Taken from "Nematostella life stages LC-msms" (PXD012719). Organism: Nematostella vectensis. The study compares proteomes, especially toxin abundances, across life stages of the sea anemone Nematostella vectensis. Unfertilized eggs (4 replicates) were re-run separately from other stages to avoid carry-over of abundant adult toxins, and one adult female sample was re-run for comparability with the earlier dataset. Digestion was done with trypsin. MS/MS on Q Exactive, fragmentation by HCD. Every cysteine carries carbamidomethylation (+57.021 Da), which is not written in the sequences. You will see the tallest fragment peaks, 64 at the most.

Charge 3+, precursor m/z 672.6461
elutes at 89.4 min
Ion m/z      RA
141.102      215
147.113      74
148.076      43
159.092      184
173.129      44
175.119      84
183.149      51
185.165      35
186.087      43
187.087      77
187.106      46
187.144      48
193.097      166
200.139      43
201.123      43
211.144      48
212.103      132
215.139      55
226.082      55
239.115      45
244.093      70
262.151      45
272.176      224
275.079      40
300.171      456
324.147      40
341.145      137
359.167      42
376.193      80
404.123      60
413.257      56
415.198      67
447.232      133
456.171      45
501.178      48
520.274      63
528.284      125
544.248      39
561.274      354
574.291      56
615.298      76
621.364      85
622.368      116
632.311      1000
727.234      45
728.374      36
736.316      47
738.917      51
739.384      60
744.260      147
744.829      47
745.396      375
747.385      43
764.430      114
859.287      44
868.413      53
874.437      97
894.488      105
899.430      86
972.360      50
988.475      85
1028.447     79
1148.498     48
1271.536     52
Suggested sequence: IWLDPNECNEIANANSR
Confidence in the match: very strong
PTMs: only the fixed ones | Formula: C84H130N26O30S | Intensity explained: 69% | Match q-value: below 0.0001 | Organism: Nematostella vectensis | Observed mass: 2014.916 Da | Stretches of unproven order: I1-W2, P5-N6
What each peak is: 632.311 = y(6); 300.171 = b(2); 745.396 = y(7); 561.274 = y(5); 272.176 = a(2); 159.092 = immonium W; 744.260 = internal-PNECNE; 341.145 = internal-PNE; 447.232 = y(4); 212.103 = internal-PN; 528.284 = b(4); 874.437 = y(8); 988.475 = y(9); 175.119 = y(1); 376.193 = y(3); 1028.447 = b(8); 244.093 = internal-NE; 415.198 = internal-WLD; 404.123 = internal-NEC; 739.384 = b(6); 413.257 = b(3); 226.082 = internal-NE-H2O; 868.413 = b(7); 1271.536 = b(10); 501.178 = internal-PNEC; 744.829 = y(13)^2+; 736.316 = y(13)-NH3^2+; 262.151 = y(2); 456.171 = internal-DPNE; 186.087 = internal-AN; 359.167 = y(3)-NH3; 275.079 = internal-CN; 544.248 = y(5)-NH3; 728.374 = y(7)-NH3